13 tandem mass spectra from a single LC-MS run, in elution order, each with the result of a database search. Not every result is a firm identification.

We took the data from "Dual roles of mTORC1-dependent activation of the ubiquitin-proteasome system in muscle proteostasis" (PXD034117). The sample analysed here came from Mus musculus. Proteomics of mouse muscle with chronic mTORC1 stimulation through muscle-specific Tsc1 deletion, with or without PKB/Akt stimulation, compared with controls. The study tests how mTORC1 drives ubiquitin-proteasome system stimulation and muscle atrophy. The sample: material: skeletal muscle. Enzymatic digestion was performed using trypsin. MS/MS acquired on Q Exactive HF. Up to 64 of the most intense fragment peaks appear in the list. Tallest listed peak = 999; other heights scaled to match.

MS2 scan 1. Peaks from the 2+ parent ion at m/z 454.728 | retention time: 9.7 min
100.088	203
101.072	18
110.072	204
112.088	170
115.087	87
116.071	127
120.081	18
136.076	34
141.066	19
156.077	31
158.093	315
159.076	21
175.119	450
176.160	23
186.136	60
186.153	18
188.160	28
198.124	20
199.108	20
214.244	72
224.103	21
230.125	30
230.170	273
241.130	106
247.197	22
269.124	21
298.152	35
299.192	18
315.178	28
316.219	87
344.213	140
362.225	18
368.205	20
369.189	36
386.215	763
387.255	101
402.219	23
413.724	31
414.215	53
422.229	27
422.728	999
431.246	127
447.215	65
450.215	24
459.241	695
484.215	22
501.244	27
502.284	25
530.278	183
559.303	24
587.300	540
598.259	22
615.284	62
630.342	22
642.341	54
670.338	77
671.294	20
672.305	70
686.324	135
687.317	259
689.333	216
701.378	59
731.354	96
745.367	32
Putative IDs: not identified

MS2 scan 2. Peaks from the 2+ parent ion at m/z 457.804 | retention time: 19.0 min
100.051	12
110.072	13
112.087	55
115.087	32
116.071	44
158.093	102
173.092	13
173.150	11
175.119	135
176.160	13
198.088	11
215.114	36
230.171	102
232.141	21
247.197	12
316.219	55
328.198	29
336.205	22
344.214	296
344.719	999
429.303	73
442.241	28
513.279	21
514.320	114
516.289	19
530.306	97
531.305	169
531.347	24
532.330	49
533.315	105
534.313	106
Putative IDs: unassigned

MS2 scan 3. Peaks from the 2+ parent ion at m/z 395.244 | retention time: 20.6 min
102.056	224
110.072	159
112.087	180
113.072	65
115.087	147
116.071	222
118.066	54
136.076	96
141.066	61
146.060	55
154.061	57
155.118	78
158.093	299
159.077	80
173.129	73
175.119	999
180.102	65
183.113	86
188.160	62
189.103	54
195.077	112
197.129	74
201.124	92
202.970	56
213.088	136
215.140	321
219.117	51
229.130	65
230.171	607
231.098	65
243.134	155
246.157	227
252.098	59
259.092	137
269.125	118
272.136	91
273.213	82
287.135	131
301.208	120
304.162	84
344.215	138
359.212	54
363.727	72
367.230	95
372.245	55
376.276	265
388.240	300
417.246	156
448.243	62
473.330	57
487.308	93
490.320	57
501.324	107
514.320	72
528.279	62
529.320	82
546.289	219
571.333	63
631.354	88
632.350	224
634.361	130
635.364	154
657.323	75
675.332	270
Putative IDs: no reliable match

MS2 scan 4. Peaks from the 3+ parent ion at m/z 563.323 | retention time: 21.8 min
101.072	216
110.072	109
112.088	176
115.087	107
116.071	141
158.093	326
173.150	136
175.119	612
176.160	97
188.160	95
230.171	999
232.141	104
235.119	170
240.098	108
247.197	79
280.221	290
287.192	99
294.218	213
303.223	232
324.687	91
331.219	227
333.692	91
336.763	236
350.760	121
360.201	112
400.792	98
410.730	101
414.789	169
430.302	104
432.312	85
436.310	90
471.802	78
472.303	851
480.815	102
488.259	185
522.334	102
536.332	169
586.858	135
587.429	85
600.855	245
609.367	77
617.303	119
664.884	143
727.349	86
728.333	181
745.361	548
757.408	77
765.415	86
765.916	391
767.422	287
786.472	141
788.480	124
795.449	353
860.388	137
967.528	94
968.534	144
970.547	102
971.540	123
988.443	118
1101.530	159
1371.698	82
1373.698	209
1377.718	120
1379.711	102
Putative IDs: no peptide assigned

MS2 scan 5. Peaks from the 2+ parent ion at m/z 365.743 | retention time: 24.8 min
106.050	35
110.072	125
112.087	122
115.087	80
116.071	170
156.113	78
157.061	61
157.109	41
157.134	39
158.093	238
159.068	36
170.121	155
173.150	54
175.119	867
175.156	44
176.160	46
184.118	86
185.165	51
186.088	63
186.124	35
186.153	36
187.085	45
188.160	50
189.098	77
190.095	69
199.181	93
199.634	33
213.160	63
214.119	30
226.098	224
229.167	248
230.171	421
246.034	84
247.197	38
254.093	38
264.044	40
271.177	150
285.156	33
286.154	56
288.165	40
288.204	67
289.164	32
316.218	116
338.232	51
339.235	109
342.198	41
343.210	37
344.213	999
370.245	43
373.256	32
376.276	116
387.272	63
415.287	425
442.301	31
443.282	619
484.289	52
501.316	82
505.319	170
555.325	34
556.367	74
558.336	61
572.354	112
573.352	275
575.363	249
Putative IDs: not identified

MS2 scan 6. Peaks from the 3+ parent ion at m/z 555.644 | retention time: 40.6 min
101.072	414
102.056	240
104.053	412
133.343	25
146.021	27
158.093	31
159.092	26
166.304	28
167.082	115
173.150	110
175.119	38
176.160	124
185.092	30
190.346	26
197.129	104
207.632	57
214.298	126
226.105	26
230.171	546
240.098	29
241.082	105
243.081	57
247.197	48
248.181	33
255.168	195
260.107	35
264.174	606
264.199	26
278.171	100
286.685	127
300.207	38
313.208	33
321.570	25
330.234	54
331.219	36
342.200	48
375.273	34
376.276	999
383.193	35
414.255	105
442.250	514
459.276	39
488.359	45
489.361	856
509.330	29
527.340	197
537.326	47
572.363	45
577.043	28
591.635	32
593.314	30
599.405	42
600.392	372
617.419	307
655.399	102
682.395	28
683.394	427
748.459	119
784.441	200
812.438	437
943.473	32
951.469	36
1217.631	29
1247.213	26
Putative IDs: unassigned

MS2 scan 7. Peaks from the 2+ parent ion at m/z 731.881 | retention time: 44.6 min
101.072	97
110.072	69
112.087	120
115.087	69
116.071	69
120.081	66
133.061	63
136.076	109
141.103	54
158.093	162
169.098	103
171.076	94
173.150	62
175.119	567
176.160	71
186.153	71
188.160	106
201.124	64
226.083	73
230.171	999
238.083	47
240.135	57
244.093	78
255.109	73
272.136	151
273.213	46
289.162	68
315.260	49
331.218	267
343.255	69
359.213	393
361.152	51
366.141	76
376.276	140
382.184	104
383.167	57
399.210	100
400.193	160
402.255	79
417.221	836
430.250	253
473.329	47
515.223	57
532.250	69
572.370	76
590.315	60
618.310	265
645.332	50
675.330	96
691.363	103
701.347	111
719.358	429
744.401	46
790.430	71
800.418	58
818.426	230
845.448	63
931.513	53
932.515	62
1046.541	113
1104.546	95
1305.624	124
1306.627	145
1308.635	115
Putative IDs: no peptide assigned

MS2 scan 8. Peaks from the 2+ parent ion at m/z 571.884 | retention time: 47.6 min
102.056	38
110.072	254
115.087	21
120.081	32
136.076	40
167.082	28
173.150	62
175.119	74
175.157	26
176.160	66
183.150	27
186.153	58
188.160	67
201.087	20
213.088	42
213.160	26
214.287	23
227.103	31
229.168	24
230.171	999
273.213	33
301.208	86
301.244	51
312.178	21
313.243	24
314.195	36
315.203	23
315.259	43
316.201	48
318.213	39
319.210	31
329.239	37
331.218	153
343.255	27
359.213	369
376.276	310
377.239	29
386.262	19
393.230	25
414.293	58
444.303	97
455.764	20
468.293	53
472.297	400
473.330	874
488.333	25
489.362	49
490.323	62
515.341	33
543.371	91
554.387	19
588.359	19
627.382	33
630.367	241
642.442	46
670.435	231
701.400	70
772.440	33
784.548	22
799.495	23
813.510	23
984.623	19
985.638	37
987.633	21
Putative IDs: no reliable match

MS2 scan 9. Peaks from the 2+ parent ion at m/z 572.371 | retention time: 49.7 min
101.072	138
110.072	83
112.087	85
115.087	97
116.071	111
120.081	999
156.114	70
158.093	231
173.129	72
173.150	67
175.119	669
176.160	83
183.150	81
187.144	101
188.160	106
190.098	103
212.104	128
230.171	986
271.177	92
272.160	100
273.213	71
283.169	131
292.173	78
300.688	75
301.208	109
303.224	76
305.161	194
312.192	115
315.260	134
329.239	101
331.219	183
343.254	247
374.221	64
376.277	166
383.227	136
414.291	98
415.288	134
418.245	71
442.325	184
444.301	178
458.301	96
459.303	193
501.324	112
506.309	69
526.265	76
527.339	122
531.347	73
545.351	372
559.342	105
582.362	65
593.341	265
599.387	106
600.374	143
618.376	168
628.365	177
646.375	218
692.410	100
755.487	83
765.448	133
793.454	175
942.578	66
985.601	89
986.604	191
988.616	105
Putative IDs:
  [TMT6plex]-TLTPLTLR, 0.60
Fragment matches:
| m/z | ion |
|---|---|
| 230.171 | whole tag |
| 175.119 | y1 |
| 545.351 | b3 |
| 158.093 | y1-NH3 |
| 331.219 | b1 |
| 444.301 | b2 |
| 527.339 | b3-H2O |
| 312.192 | int(LTP) |
| 599.387 | y5 |
| 271.177 | y2-NH3 |
| 112.087 | immonium R-NH3 |
| 755.487 | b5 |
| 303.224 | a1 |
| 582.362 | y5-NH3 |

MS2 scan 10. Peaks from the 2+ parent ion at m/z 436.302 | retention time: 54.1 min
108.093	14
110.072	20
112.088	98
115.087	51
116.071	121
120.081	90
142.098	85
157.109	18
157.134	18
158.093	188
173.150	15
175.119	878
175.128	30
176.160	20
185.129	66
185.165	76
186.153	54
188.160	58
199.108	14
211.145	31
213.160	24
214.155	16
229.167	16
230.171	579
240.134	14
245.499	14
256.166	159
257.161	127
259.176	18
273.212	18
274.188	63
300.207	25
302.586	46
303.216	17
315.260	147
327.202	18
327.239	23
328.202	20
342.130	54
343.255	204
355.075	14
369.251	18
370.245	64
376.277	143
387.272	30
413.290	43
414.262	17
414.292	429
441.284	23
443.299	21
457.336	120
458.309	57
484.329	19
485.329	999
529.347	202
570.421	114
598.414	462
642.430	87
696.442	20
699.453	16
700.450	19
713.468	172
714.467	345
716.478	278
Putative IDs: no reliable match

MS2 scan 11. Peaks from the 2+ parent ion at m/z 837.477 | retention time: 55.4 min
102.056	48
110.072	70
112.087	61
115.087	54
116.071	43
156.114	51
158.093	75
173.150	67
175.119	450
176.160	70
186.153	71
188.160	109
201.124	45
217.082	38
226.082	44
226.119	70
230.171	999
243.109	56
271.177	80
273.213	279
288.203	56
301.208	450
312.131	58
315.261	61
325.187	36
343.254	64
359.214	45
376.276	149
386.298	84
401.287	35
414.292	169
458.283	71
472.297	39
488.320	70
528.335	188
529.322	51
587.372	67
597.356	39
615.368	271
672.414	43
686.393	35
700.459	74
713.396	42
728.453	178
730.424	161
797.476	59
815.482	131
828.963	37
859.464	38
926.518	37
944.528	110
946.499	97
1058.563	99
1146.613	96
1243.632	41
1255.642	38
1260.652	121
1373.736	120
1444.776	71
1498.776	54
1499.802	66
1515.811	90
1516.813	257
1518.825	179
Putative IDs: unknown

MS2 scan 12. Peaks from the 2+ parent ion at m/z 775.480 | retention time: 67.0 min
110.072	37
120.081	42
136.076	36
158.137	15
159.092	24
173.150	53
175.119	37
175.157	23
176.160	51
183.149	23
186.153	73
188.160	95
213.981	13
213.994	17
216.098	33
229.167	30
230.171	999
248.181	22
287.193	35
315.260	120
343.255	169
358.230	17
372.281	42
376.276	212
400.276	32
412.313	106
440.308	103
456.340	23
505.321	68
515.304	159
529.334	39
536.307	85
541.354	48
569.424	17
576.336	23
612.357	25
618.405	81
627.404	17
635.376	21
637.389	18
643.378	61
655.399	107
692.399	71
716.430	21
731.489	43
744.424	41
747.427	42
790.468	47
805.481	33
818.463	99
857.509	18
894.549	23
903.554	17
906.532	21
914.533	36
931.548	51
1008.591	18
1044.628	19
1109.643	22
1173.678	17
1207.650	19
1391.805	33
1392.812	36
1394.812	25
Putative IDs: unknown
Some peaks fit a peptide that may have been co-isolated: [TMT6plex]-LWNTLGVC[Carbamidomethyl]K[TMT6plex]/2 at m/z 774.95, with y1 376.276, b2 529.334, y2 536.307, y3 635.376, b3 643.378, y4 692.399, b4 744.424, y5 805.481, b5 857.509, y6 906.532, b6 914.533

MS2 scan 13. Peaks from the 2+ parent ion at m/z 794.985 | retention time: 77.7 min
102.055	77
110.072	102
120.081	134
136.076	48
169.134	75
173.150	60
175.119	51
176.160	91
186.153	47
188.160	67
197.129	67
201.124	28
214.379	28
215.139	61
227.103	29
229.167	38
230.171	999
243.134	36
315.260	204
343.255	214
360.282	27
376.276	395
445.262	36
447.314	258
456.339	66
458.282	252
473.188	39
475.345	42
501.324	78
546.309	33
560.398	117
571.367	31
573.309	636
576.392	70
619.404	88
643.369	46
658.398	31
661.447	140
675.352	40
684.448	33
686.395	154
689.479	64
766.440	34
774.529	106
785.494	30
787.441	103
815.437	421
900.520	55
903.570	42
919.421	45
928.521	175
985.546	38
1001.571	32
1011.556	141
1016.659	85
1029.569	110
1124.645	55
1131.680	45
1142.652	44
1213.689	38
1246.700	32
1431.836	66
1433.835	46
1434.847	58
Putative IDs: no peptide assigned